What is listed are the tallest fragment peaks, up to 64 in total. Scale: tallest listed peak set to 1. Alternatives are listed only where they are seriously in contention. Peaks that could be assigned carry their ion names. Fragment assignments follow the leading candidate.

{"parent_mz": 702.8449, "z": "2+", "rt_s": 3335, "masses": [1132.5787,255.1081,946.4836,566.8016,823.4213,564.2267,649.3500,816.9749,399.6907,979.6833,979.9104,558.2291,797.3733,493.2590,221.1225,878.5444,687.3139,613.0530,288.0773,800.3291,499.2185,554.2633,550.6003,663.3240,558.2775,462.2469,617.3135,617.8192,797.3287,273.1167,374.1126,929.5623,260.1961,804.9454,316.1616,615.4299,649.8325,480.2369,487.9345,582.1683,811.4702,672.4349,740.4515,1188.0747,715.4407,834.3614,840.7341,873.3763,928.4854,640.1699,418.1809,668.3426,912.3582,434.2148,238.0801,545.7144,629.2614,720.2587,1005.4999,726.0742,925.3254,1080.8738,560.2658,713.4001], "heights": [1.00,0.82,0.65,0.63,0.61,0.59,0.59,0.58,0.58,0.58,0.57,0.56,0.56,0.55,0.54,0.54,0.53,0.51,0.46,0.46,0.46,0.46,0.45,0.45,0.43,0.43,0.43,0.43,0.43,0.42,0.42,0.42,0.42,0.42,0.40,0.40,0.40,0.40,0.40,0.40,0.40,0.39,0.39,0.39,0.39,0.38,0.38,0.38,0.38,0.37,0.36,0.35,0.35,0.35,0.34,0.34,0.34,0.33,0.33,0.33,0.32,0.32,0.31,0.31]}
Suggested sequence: no reliable match
Measured neutral mass: 1403.675 Da

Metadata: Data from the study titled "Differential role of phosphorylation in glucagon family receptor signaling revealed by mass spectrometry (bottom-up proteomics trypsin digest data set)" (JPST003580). The sample under study is from Homo sapiens. Experimental condition: strain: FreeStyle 293-F; material: cells; treatment: glucagon (1-29); dose: 1 µM; time: 10 min. Proteins were digested with trypsin.